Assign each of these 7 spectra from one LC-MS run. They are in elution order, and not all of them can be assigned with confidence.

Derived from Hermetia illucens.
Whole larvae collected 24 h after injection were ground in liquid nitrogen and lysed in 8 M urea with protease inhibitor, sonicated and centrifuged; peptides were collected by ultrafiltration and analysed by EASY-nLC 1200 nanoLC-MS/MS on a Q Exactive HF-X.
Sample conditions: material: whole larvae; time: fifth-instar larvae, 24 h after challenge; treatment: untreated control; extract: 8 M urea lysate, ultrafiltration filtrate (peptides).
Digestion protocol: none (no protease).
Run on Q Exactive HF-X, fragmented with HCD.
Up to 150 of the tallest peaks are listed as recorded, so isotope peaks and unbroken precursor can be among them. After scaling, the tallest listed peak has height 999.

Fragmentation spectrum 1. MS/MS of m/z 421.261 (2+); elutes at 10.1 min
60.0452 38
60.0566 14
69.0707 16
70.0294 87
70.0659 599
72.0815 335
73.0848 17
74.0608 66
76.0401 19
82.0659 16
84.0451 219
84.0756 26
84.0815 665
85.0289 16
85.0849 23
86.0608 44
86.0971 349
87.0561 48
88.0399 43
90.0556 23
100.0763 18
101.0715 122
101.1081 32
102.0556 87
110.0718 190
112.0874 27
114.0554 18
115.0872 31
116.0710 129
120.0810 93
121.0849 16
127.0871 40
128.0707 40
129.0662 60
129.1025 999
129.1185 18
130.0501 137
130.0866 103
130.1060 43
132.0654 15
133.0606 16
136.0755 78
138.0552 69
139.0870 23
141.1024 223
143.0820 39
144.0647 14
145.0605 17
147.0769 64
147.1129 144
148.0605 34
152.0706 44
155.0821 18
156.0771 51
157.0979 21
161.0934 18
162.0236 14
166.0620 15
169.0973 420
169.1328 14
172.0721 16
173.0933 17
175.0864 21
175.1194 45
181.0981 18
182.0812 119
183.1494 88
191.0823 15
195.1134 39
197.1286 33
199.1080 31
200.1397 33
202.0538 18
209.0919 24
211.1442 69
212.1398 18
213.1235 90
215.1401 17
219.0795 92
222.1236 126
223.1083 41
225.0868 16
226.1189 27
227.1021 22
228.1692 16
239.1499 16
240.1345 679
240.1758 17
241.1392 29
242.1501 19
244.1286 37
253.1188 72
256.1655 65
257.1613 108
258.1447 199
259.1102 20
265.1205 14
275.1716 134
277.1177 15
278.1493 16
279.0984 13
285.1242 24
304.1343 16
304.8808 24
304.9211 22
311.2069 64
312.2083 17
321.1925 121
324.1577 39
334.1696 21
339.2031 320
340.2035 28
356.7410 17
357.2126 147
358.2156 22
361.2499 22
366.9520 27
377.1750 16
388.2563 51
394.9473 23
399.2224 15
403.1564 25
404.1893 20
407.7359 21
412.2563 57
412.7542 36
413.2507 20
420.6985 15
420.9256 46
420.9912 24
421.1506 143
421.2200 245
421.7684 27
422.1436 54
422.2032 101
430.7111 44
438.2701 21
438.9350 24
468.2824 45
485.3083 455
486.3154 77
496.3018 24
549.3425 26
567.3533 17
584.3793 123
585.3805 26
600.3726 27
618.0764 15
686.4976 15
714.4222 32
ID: EKVPLQK, 0.90
Elemental formula: C38H68N10O11
Residues the ladder does not order: none
Interpreted peaks: 129.1025 [y1-H2O] | 240.1345 [b2-H2O] | 84.0815 [K-NH3 immonium] | 70.0659 [P immonium] | 485.3083 [y4] | 86.0971 [L/I immonium] | 72.0815 [V immonium] | 339.2031 [b3-H2O] | 84.0451 [E-H2O immonium] | 258.1447 [b2] | 357.2126 [b3] | 147.1129 [y1] | 275.1716 [y2] | 584.3793 [y5] | 101.0715 [Q immonium] | 257.1613 [y2-H2O] | 130.0866 [y1-NH3] | 102.0556 [a1] | 486.3154 [y4 isotope] | 412.2563 [precursor-H2O++] | 388.2563 [y3] | 468.2824 [y4-NH3] | 412.7542 [precursor-H2O++ isotope] | 101.1081 [K immonium] | 241.1392 [b2-H2O isotope] | 340.2035 [b3-H2O isotope] | 585.3805 [y5 isotope] | 549.3425 [b5-H2O] | 85.0849 [K-NH3 immonium isotope] | 358.2156 [b3 isotope] | 438.2701 [int(VPLQ)] | 73.0848 [V immonium isotope] | 567.3533 [b5] | 356.7410 [y6++]

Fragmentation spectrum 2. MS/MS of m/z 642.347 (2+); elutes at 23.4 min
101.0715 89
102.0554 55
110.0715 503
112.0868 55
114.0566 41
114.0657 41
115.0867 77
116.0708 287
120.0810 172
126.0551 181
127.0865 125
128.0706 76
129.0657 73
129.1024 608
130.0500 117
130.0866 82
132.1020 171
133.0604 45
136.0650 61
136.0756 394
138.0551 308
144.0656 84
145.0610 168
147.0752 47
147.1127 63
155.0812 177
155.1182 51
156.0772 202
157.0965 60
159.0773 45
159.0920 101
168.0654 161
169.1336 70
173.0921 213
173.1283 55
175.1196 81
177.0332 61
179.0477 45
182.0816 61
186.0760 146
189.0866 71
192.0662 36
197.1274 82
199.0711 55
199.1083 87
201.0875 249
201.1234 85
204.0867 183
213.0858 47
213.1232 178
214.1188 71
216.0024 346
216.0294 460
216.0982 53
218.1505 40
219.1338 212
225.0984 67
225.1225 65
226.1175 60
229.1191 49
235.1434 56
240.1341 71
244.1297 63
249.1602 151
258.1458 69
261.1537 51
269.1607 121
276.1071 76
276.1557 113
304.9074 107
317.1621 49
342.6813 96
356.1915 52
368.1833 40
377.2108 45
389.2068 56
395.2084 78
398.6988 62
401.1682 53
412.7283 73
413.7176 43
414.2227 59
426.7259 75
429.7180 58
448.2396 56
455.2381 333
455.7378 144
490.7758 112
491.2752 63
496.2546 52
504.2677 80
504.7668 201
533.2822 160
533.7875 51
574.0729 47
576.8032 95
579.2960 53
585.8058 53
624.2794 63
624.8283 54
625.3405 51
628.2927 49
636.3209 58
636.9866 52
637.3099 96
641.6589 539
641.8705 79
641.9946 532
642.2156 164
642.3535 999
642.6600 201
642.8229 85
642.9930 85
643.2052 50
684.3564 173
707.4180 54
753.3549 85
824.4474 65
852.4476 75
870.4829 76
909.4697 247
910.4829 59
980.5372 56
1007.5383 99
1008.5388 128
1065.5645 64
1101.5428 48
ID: LYHRNPAGVGSI, 0.99
Elemental formula: C57H90N18O16
Residues the ladder does not order: R4-N5, P6-A7
Interpreted peaks: 110.0715 [H immonium] | 136.0756 [Y immonium] | 455.2381 [b8++] | 909.4697 [b8] | 219.1338 [y2] | 504.7668 [b9++] | 684.3564 [b5] | 132.1020 [y1] | 533.2822 [b10++] | 249.1602 [a2] | 455.7378 [b8++ isotope] | 1008.5388 [b9] | 276.1557 [y3] | 1007.5383 [y10] | 576.8032 [b11++] | 201.1234 [y2-H2O] | 504.2677 [y10++] | 870.4829 [y9] | 426.7259 [b7++] | 852.4476 [b7] | 214.1188 [int(GVG)] | 258.1458 [y3-H2O] | 824.4474 [a7] | 1065.5645 [b10] | 244.1297 [int(VGS)] | 226.1175 [int(PAG)] | 980.5372 [a9] | 112.0868 [R-NH3 immonium] | 585.8058 [y11++] | 496.2546 [b9-NH3++] | 533.7875 [b10++ isotope]

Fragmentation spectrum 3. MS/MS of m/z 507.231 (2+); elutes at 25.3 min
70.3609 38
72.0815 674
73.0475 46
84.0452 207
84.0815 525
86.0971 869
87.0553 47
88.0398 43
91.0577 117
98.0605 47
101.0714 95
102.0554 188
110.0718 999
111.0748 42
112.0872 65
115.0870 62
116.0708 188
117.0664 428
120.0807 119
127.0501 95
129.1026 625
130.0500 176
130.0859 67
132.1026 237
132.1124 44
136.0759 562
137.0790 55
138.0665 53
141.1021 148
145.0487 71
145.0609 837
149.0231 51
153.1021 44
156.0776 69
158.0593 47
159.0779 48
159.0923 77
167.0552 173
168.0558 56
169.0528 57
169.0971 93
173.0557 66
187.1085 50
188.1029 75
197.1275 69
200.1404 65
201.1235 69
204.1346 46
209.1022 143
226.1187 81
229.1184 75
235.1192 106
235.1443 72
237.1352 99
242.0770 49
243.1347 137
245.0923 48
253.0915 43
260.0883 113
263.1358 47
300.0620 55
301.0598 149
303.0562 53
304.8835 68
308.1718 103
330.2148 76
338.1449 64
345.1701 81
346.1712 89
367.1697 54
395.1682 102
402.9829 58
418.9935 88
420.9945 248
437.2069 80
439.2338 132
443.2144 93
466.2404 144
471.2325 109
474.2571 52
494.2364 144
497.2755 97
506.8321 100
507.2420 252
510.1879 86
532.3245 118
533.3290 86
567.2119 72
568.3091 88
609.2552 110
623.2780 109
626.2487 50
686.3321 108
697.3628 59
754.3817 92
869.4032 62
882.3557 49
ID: SGDGEAHVEI, 0.95
Elemental formula: C41H64N12O18
Residues the ladder does not order: S1-G2, H7-E9
Interpreted peaks: 110.0718 [H immonium] | 86.0971 [L/I immonium] | 145.0609 [b2] | 72.0815 [V immonium] | 117.0664 [a2] | 132.1026 [y1] | 84.0452 [E-H2O immonium] | 102.0554 [E immonium] | 243.1347 [y2-H2O] | 260.0883 [b3] | 308.1718 [int(AHV)] | 395.1682 [int(GEAH)] | 497.2755 [y4] | 127.0501 [b2-H2O] | 754.3817 [y7] | 568.3091 [y5] | 338.1449 [int(EAH)] | 869.4032 [y8] | 697.3628 [y6] | 882.3557 [b9] | 242.0770 [b3-H2O] | 88.0398 [D immonium] | 111.0748 [H immonium isotope]

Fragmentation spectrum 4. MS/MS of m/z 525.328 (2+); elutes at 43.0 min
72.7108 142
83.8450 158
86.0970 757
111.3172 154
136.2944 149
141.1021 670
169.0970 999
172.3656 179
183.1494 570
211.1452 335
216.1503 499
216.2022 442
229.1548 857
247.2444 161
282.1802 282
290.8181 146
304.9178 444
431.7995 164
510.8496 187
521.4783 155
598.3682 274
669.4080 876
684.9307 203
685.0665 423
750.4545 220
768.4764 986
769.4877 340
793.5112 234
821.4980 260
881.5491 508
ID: APIVAARAAPL, 0.98
Elemental formula: C48H84N14O12
Residues the ladder does not order: A1-P2, A6-A8, P10-L11
Interpreted peaks: 169.0970 [b2] | 768.4764 [y8] | 669.4080 [y7] | 229.1548 [y2] | 86.0970 [L/I immonium] | 141.1021 [a2] | 881.5491 [y9] | 211.1452 [y2-H2O] | 282.1802 [b3] | 598.3682 [y6] | 821.4980 [b9] | 750.4545 [b8]

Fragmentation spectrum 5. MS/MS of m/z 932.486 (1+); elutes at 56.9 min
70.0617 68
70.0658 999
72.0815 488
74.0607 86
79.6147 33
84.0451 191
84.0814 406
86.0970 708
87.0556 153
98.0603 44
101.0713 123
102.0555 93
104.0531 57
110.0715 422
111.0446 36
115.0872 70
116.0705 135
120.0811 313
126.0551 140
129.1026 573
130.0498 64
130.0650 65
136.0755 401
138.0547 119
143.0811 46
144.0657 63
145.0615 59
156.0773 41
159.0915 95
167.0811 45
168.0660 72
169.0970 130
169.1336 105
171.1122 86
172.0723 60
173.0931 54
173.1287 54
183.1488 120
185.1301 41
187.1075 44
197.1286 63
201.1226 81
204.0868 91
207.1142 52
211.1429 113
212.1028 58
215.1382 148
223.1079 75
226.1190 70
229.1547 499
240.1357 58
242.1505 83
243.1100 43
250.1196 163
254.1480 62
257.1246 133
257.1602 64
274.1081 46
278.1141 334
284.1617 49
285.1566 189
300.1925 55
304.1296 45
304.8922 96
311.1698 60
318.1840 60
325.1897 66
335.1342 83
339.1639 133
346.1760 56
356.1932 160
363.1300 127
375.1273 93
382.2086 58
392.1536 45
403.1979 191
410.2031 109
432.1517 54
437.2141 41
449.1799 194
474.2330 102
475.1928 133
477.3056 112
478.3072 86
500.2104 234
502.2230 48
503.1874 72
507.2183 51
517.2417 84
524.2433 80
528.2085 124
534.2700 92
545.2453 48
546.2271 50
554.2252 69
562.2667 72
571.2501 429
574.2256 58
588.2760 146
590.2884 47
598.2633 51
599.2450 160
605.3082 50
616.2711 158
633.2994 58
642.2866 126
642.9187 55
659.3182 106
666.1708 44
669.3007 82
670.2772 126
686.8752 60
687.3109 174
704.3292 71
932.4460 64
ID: NYNGIAAPL, 0.45; alternatively NYNGLAAPL, 0.45
Interpreted peaks under the best match: 70.0658 [P immonium] | 86.0970 [L/I immonium] | 229.1547 [y2] | 136.0755 [Y immonium] | 278.1141 [b2] | 449.1799 [b4] | 285.1566 [int(NGI)] | 687.3109 [b7-NH3] | 250.1196 [a2] | 356.1932 [int(NGIA)] | 616.2711 [b6-NH3] | 87.0556 [a1] | 211.1429 [y2-H2O] | 534.2700 [a5] | 335.1342 [int(YNG)] | 242.1505 [int(GIA)] | 562.2667 [b5] | 704.3292 [b7] | 240.1357 [int(AAP)] | 633.2994 [b6] | 300.1925 [y3] | 432.1517 [b4-NH3] | 605.3082 [a6] | 392.1536 [b3]

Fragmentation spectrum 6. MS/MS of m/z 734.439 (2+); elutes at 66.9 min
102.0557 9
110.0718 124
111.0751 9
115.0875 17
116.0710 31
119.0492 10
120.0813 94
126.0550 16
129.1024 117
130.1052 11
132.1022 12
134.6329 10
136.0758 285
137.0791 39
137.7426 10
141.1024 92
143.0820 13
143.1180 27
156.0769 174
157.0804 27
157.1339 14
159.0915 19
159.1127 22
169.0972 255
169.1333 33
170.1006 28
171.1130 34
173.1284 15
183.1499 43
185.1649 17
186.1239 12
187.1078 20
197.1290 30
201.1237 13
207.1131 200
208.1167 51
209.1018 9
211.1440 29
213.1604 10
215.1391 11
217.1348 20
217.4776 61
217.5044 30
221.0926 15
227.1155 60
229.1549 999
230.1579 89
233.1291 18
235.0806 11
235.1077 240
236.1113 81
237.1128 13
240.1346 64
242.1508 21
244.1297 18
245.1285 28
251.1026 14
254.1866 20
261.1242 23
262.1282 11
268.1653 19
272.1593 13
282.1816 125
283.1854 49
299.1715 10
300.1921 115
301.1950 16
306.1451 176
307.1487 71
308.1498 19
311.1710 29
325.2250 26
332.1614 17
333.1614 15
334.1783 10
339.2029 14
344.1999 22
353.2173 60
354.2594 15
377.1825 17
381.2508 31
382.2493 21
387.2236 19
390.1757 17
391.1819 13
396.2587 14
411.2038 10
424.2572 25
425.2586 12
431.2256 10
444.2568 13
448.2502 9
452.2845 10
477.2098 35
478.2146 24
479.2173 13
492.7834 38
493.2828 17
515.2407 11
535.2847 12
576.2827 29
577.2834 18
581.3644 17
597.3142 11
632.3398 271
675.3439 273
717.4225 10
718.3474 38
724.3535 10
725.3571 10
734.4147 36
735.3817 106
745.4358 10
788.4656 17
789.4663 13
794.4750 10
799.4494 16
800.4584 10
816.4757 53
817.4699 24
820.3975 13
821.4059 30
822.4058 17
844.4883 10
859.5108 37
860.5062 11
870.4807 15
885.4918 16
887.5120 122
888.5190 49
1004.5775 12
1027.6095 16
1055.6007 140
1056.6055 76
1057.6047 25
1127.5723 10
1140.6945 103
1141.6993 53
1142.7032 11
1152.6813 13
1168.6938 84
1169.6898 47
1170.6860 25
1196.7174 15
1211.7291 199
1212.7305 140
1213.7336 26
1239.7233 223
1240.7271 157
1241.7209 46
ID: VAYAARLAAPAIAPL, 0.99
Elemental formula: C69H114N18O17
Residues the ladder does not order: V1-A2, A4-L7
Interpreted peaks: 229.1549 [y2] | 136.0758 [Y immonium] | 169.0972 [int(AP)] | 235.1077 [int(AY)] | 1239.7233 [b13] | 207.1131 [int(AY-CO)] | 1211.7291 [a13] | 306.1451 [int(AYA)] | 1240.7271 [b13 isotope] | 1055.6007 [b11] | 1212.7305 [a13 isotope] | 282.1816 [y3-H2O] | 887.5120 [b9] | 300.1921 [y3] | 1140.6945 [a12] | 141.1024 [int(AP-CO)] | 230.1579 [y2 isotope] | 1168.6938 [b12] | 236.1113 [int(AY) isotope] | 1056.6055 [b11 isotope] | 307.1487 [int(AYA) isotope] | 240.1346 [int(AAP)] | 353.2173 [int(LAAP)] | 1141.6993 [a12 isotope] | 816.4757 [b8] | 208.1167 [int(AY-CO) isotope] | 888.5190 [b9 isotope] | 283.1854 [y3-H2O isotope] | 1169.6898 [b12 isotope] | 1241.7209 [b13 2nd isotope] | 137.0791 [Y immonium isotope] | 492.7834 [b10++] | 859.5108 [a9] | 171.1130 [b2] | 211.1440 [y2-H2O] | 311.1710 [int(AAPA)] | 170.1006 [int(AP) isotope] | 143.1180 [a2] | 1213.7336 [a13 2nd isotope] | 1170.6860 [b12 2nd isotope] | 1057.6047 [b11 2nd isotope] | 308.1498 [int(AYA) 2nd isotope] | 493.2828 [b10++ isotope] | 115.0875 [int(AA-CO)] | 377.1825 [int(AYAA)] | 581.3644 [y6] | 799.4494 [b8-NH3] | 1027.6095 [a11] | 301.1950 [y3 isotope] | 870.4807 [b9-NH3] | 444.2568 [b9++] | 143.0820 [int(AA)] | 237.1128 [int(AY) 2nd isotope] | 132.1022 [y1] | 1142.7032 [a12 2nd isotope] | 745.4358 [b7] | 800.4584 [b8-NH3 isotope] | 334.1783 [b3]

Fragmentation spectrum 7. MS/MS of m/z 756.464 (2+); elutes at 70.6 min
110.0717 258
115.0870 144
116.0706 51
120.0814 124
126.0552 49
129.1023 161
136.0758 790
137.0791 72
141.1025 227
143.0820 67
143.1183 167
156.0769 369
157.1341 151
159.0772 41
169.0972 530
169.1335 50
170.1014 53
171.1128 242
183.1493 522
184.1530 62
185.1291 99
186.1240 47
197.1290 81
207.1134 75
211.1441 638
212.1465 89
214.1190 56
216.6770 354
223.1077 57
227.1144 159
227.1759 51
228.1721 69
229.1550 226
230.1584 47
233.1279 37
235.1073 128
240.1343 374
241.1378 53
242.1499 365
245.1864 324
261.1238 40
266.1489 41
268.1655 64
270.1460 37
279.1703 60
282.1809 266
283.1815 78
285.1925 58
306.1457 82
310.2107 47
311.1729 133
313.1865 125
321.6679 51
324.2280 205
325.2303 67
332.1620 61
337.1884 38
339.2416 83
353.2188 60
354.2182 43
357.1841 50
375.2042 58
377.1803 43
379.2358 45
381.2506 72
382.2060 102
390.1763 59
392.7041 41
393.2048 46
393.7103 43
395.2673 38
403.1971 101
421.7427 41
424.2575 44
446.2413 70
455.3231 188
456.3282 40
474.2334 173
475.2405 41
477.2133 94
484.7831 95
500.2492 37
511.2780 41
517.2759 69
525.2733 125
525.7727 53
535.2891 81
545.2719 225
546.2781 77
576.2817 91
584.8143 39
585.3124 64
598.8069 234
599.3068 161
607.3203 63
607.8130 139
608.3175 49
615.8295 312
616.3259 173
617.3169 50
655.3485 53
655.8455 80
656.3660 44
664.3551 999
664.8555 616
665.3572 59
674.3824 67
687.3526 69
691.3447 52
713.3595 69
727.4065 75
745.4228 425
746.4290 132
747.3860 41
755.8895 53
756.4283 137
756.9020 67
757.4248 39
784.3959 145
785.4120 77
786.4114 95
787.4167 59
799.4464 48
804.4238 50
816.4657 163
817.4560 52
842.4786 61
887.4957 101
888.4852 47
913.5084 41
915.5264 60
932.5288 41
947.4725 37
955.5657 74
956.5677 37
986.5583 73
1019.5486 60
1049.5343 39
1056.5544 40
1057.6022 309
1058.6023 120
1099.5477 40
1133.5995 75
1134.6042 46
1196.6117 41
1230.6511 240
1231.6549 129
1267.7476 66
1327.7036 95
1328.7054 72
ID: VAAPLKYTAAAPLLL, 0.80
Interpreted peaks: 136.0758 [Y immonium] | 242.1499 [b3] | 245.1864 [y2] | 1057.6022 [b11] | 171.1128 [b2] | 455.3231 [y4] | 143.1183 [a2] | 1058.6023 [b11 isotope] | 484.7831 [b10-H2O++] | 986.5583 [b10] | 137.0791 [Y immonium isotope] | 1267.7476 [b13] | 915.5264 [b9] | 227.1759 [y2-H2O] | 456.3282 [y4 isotope]